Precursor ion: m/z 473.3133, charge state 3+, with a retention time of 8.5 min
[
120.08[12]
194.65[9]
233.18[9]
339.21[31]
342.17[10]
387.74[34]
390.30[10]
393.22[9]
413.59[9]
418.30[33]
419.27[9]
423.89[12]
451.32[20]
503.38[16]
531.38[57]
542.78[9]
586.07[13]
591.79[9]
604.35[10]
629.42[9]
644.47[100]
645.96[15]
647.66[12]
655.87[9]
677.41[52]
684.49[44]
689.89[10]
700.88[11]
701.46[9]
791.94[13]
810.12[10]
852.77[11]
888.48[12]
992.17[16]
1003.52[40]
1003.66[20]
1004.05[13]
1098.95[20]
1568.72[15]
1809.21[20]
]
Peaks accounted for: 451.32 is y1 +K(tmtpro), 677.41 is y3 +PE, 339.21 is y3++, 387.74 is y4++ +P, 418.30 is b1 +(tmtpro)-I, 531.38 is b2 +I, 644.47 is b3 +L, 390.30 is a1, 503.38 is a2
Interpretation: (tmtpro)-IILPPEK(tmtpro) 98%
Modified residues: a TMTpro tag on the N-terminus and a TMTpro tag on K7
Elemental formula: C55[13C]14H118N10[15N]4O16
Theoretical neutral mass: 1416.9201 Da
Share of listed intensity explained: 45%
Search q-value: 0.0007
Neutral mass: 1416.918 Da

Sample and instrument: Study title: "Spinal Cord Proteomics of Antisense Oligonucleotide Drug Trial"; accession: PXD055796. Origin (species): Homo sapiens. Sample conditions: run type: fraction series; material: spinal cord tissue; extract: high-pH reversed-phase peptide fraction; fraction: 23. Protease used: trypsin. The measurements used Orbitrap Astral as the mass spectrometer and HCD for fragmentation.